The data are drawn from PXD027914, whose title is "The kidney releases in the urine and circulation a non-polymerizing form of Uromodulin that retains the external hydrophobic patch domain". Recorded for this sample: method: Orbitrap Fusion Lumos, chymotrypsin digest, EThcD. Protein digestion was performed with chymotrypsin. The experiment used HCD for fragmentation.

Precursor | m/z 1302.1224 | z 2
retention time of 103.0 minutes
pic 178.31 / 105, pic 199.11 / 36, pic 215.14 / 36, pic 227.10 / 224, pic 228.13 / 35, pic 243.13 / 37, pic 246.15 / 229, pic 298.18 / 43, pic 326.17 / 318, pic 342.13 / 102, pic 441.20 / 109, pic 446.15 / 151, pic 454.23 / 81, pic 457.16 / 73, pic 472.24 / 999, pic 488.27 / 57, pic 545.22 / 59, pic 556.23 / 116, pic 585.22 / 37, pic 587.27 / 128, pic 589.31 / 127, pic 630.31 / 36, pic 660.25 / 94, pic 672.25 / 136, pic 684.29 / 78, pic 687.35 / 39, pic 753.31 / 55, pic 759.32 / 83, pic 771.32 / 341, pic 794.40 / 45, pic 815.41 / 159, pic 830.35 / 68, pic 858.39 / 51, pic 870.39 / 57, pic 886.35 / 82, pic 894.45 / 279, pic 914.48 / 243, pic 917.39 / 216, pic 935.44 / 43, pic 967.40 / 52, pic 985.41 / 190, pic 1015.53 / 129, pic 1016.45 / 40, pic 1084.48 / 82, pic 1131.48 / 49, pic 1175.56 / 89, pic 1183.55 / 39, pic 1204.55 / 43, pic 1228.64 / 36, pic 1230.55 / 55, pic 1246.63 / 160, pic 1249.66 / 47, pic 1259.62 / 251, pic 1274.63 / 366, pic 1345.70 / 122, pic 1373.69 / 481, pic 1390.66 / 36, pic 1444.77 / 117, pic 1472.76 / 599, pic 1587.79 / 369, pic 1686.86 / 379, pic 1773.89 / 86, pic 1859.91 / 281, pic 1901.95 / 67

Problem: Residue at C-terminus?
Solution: Q, glutamine.

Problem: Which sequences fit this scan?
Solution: MISRTPEVTC(cam)VVVDVSQDDPEVQ
Estimated confidence: secure
Runners-up: nothing close

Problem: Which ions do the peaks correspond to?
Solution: 199.11 TP internal; 227.10 PE internal; 228.13 y2-H2O; 246.15 y2; 326.17 PEV internal; 342.13 DPE internal; 441.20 DPEV internal; 446.15 SQDD internal; 454.23 y4-H2O; 457.16 DDPE internal; 472.24 y4; 488.27 b4; 587.27 y5; 589.31 b5; 684.29 y6-H2O; 687.35 b12²⁺; 794.40 b14²⁺; 815.41 b7; 830.35 y7; 914.48 b8; 917.39 y8; 1015.53 b9; 1016.45 y9; 1131.48 y10; 1175.56 b10; 1230.55 y11; 1246.63 a11; 1274.63 b11; 1345.70 a12; 1373.69 b12; 1444.77 a13; 1472.76 b13; 1587.79 b14; 1686.86 b15; 1773.89 b16; 1901.95 b17

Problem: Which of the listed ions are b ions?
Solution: b4, b5, b7, b8, b9, b10, b11, b12, b13, b14, b15, b16 and b17.

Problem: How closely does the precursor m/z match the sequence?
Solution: The mass error is +1.8 ppm, as the calculated m/z is 1302.1200.